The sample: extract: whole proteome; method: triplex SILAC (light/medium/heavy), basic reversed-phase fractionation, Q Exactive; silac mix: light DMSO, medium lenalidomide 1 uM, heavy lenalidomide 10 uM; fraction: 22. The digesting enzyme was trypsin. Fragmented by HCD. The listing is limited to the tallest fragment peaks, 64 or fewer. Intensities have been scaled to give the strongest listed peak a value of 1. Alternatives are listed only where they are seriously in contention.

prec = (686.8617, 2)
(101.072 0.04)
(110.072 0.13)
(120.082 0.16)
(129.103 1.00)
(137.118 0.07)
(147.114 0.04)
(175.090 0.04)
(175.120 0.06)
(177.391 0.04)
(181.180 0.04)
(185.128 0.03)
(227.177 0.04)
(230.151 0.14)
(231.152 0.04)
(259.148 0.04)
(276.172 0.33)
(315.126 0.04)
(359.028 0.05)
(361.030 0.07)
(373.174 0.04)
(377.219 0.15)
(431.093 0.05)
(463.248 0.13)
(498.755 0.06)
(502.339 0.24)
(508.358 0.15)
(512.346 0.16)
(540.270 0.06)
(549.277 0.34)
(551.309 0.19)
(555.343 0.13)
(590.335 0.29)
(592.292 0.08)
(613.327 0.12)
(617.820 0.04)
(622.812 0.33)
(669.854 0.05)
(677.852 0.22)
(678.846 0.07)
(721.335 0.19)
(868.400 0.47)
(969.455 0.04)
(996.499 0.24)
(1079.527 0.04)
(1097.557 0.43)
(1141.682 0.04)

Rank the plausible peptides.
FKTKFEEC[Carbamidomethyl]RK
Assignment confidence: very strong

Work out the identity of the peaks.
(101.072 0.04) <unknown>
(110.072 0.13) <unknown>
(120.082 0.16) <immonium F>
(129.103 1.00) <y1-H2O>
(137.118 0.07) <unknown>
(147.114 0.04) <y1>
(175.090 0.04) <unknown>
(175.120 0.06) <unknown>
(177.391 0.04) <unknown>
(181.180 0.04) <unknown>
(185.128 0.03) <unknown>
(227.177 0.04) <unknown>
(230.151 0.14) <internal KT>
(231.152 0.04) <unknown>
(259.148 0.04) <b2-NH3>
(276.172 0.33) <b2>
(315.126 0.04) <unknown>
(359.028 0.05) <unknown>
(361.030 0.07) <unknown>
(373.174 0.04) <unknown>
(377.219 0.15) <b3>
(431.093 0.05) <unknown>
(463.248 0.13) <y3>
(498.755 0.06) <y7²⁺>
(502.339 0.24) <unknown>
(508.358 0.15) <unknown>
(512.346 0.16) <unknown>
(540.270 0.06) <y8-H2O²⁺>
(549.277 0.34) <y8²⁺>
(551.309 0.19) <unknown>
(555.343 0.13) <unknown>
(590.335 0.29) <unknown>
(592.292 0.08) <y4>
(613.327 0.12) <y9²⁺>
(617.820 0.04) <unknown>
(622.812 0.33) <unknown>
(669.854 0.05) <unknown>
(677.852 0.22) <precursor-H2O²⁺>
(678.846 0.07) <unknown>
(721.335 0.19) <y5>
(868.400 0.47) <y6>
(969.455 0.04) <unknown>
(996.499 0.24) <y7>
(1079.527 0.04) <y8-H2O>
(1097.557 0.43) <y8>
(1141.682 0.04) <unknown>

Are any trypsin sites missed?
The missed-cleavage count is 3, with no cut after K2, K4 and R9.

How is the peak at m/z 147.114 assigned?
That's y1 at m/z 147.114, in other words the last residue (K), charge 1+.

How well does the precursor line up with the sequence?
Taking 686.8557 as the calculated m/z, the error equals +8.7 ppm.

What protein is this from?
Ran-specific GTPase-activating protein (RANBP1, P43487), residues 151 to 160.